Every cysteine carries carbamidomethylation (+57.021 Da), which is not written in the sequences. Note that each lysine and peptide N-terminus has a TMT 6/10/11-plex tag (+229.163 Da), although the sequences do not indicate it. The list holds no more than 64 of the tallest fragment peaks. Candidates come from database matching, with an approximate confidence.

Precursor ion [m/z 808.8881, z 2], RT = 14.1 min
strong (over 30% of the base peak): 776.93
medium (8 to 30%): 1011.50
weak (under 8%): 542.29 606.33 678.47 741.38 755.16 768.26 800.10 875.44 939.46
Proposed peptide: M[+15.9949]NDSMDTSNK (prob. 60%)
Fragment assignments: {"b3": 606.33, "y4": 678.47, "p-H2O^2": 800.10, "b6": 939.46, "y7": 1011.50}

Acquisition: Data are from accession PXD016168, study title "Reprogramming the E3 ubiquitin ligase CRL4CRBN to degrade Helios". Organism(s): Homo sapiens. Conditions of this sample: run type: fraction series; strain: Jurkat; material: cells; health: T-cell acute lymphoblastic leukemia cell line; time: 4 hours; tmt channels: vehicle (DMSO) x3, ALV1 1 µM, ALV2 1 µM; fraction: 3. The protein sample was treated with trypsin for digestion. Fragmentation by CID; spectra measured on Orbitrap Fusion Lumos. Low-resolution MS/MS; allow 0.5 m/z on fragment masses.